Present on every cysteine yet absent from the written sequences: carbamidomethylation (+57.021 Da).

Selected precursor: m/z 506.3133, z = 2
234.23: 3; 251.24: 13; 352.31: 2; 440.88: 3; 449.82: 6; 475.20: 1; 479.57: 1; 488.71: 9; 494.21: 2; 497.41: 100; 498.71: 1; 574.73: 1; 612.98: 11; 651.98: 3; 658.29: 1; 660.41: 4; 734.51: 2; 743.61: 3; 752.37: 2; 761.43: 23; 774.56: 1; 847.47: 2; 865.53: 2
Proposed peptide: LHTTVTVLK (confidence 99%)
PTMs: none
Mass error: -0.4 ppm
Matched intensity: 80%
Neutral mass: 1010.612 Da
Peak assignments: b2-NH3+ (234.23) | b2+ (251.24) | y8-H2O++ (440.88) | y8++ (449.82) | precursor-H2O++ (497.41) | y6+ (660.41) | y7-H2O+ (743.61) | y7+ (761.43) | b8+ (865.53)

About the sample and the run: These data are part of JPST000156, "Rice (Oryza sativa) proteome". The sample was taken from Oryza sativa. Conditions of this sample: material: undifferentiated cultured cells; extract: tryptic digest. The digesting enzyme was trypsin. The instrument was LTQ Orbitrap. Expect fragment mass errors of up to 0.5 m/z.